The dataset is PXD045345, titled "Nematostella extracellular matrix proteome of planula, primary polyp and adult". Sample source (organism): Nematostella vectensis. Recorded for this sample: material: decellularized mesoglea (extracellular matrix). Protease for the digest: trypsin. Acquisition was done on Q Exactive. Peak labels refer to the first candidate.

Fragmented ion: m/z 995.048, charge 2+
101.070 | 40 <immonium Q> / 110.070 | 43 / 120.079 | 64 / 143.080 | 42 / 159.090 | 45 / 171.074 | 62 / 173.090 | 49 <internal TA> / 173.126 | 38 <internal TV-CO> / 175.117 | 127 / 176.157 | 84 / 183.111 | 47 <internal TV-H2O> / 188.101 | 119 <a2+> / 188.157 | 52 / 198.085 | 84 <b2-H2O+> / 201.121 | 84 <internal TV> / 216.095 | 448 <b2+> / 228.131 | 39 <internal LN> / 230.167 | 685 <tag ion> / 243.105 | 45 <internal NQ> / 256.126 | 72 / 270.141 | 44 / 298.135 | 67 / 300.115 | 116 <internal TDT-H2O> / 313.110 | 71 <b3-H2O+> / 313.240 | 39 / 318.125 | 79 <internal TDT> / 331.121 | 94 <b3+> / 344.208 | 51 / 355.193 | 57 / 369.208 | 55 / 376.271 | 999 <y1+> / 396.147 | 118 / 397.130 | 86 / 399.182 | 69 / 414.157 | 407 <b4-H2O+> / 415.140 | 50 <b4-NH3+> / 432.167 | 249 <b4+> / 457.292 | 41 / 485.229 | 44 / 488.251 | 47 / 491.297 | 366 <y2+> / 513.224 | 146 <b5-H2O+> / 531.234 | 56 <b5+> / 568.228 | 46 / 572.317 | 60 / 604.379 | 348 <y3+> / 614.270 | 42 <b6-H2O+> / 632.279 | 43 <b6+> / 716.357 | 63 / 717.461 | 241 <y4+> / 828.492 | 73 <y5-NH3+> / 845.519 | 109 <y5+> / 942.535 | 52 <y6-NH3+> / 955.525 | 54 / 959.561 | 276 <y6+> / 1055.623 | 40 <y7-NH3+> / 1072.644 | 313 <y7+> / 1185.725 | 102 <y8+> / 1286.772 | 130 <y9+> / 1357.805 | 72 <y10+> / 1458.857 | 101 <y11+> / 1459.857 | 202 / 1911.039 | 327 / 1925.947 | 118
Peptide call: NTDTVTATILNQLLDK(tmt) [0.99]
Chemical formula: C83[13C]4H150N21[15N]O30; Theoretical neutral mass: 1988.0993 Da; Source protein: Vacuolar protein sorting-associated protein 35 (NEMVEDRAFT_v1g161846, A7RRD4); Protein positions: 706-721; Organism: Nematostella vectensis; Measured neutral mass: 1988.081 Da